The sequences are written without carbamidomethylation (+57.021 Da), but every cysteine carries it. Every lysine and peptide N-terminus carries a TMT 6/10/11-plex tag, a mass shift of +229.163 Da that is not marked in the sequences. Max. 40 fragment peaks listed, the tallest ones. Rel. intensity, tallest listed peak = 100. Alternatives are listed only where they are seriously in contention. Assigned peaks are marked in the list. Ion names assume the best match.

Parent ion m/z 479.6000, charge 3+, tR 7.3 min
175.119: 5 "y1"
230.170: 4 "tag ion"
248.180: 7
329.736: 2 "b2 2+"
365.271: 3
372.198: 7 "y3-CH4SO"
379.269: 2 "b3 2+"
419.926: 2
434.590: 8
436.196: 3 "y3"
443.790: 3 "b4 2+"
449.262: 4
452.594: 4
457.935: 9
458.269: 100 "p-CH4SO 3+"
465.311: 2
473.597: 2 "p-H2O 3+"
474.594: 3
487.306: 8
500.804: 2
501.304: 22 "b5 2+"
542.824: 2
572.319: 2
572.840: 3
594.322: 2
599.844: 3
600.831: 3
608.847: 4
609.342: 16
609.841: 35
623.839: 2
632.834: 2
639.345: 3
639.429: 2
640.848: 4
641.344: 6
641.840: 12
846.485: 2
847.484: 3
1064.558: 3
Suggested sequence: AKVEDM(+15.99)NR, highly likely, 90%
Elemental formula: C54[13C]8H107N15[15N]2O19S; Precursor mass error: -5.4 ppm; Intensity explained: 48%; Taxon: Chaetomium thermophilum; Residues whose order the peaks leave open: A1-K2, M6-N7

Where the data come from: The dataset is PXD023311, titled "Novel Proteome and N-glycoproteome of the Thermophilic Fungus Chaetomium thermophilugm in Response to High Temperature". Taxonomy: Thermochaetoides thermophila. Protein cleavage by trypsin. How were the spectra acquired? On Q Exactive Plus, using HCD.